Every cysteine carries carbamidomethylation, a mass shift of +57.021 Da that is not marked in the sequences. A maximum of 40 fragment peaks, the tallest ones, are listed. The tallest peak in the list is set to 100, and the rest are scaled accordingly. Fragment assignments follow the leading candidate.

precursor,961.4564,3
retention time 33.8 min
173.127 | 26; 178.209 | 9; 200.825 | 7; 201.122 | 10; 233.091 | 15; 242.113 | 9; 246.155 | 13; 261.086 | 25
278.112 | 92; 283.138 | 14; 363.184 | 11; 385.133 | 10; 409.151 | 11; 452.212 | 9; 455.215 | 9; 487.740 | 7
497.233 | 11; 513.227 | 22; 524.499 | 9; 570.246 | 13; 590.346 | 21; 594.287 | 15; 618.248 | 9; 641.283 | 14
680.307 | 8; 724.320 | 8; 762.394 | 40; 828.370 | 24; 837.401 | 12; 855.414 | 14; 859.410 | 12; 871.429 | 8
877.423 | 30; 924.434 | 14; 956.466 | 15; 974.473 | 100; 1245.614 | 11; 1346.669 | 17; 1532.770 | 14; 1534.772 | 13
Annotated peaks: y3 at 363.18, y5 at 590.35, y7 at 762.39, y8 at 877.42, y9 at 974.47, y9 2+ at 487.74, y12 at 1245.61, y13 at 1346.67, y15 at 1532.77, b2 at 278.11, b3 at 409.15, y8-H2O at 859.41, y9-H2O at 956.47, b2-NH3 at 261.09, int(IS-CO) at 173.13, int(IS) at 201.12, int(SPG) at 242.11, int(PGQ) at 283.14, int(PN(deam)GD) at 385.13, int(PN(deam)GDK) at 513.23, int(PGQGTE) at 570.25
Proposed sequence: YNMSPGQGTEATISVTGTLPN(deam)GDKVTDK
Probability correct: 0.90
Modifications: deamidation on N21
Chemical formula: C121H196N32O47S
Mass error: -6.2 ppm
Explained intensity: 70%
Backbone bonds with an ion: 10 of 27
Protein match: GldM (gldM, A5FIT0)
Stretches of unproven order: Y1-N2, S4-I13, S14-V15, G17-L19, G22-D23, K24-V25, T26-K28

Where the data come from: The sample originates from Flavobacterium johnsoniae UW101. Sample details: strain: UW101; material: soluble fraction; extract: SDS-PAGE gel bands, trypsin digest. Digestion was done with trypsin. The data come from Orbitrap Fusion Lumos.